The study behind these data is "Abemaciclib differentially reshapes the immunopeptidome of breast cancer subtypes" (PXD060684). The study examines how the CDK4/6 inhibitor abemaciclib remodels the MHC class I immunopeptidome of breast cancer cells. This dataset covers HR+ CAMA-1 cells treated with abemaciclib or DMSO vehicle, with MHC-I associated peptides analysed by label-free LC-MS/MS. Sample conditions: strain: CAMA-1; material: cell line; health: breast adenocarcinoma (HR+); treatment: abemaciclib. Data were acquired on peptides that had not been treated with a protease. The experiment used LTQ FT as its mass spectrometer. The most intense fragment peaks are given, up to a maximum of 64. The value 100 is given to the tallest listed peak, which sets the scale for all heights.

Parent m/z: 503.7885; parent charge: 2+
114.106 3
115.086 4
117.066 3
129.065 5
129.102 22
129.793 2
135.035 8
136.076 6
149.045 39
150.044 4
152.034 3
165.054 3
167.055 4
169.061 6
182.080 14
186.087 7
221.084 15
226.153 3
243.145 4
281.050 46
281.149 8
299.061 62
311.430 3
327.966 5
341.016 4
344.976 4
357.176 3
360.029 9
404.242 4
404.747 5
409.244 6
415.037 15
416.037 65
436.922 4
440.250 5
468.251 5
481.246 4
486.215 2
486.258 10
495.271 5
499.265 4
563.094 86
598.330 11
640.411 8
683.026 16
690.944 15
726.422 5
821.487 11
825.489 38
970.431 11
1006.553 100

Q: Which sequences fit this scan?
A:
1. GQNKAVKVY | high

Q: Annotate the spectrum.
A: Imm-Y (136.08) | b2-NH3 (169.06) | y1 (182.08) | b2 (186.09) | y2 (281.15) | b8-H2O^2+ (404.24) | y3 (409.24) | precursor-NH3^2+ (495.27) | b5 (499.27) | b6 (598.33) | b7 (726.42) | y7 (821.49) | b8 (825.49)

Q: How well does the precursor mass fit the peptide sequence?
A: The expected m/z is 503.7876, making the error +1.7 ppm.